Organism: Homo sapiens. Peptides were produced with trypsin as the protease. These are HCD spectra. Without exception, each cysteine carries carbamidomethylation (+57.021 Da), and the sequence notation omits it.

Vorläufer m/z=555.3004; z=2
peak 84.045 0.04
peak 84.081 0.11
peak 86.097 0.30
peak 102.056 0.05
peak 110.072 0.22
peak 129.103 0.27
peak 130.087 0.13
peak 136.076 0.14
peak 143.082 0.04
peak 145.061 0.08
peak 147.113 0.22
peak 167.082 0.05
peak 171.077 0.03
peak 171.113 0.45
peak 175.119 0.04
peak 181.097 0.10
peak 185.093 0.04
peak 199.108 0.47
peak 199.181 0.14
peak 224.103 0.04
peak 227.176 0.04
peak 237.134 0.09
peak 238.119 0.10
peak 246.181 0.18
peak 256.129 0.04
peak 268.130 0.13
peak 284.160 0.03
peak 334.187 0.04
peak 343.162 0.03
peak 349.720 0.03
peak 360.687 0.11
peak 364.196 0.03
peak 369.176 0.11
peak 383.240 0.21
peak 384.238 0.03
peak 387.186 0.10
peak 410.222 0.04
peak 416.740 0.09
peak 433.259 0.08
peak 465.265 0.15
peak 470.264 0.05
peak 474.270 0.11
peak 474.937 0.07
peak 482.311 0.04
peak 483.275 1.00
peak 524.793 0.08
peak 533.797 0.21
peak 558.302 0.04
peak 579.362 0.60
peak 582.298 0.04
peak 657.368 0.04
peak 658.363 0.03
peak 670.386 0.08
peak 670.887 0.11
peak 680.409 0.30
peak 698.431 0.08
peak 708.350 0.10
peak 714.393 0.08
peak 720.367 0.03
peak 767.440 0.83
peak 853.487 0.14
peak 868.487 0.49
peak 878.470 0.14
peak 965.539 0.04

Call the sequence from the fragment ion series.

The precursor's neutral mass is 1108.586 Da, given m/z 555.3004 and charge 2+.

y series read C-terminus first; origin at water plus a proton (19.018):
y1 147.113: +128.095 = K
y2 246.181: +99.068 = V
y3 383.240: +137.059 = H
y4 482.311: +99.071 = V
y5 579.362: +97.051 = P
y6 680.409: +101.047 = T
y7 767.440: +87.031 = S
y8 868.487: +101.047 = T
y9 965.539: +97.052 = P
Subtracting the last y ion from MH+: 144.05 = a gap, perhaps G + S

The b series is read from the N-terminus and starts from a proton (1.007):
b 145.061: +144.054 = a gap, perhaps G + S
b 343.162: +198.101 = a gap, perhaps P + T

These steps get as far as [gap 144.054]PTSTPVHVK, leaving the gaps open.

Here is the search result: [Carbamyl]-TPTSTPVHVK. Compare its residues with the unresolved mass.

144.054 = [Carbamyl]-T (calculated 144.053)
Its calculated mass is 1108.588 Da, and the precursor gives 1108.586.

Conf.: confident
Identified fragments:
mz,ion
483.28,y(9)(2+)
767.44,y(7)
579.36,y(5)
868.49,y(8)
199.11,int(PT)
171.11,int(PT-CO)
680.41,y(6)
129.10,y(1)-H2O
147.11,y(1)
110.07,H immonium
383.24,y(3)
246.18,y(2)
130.09,y(1)-NH3
474.27,y(9)-H2O(2+)
84.08,K-NH3 immonium
387.19,int(PTST)
181.10,int(PT-H2O)
237.13,int(VH)
145.06,b(1)
433.26,int(PVHV)
965.54,y(9)
482.31,y(4)
224.10,b(2)-H2O
334.19,int(PVH)
343.16,b(3)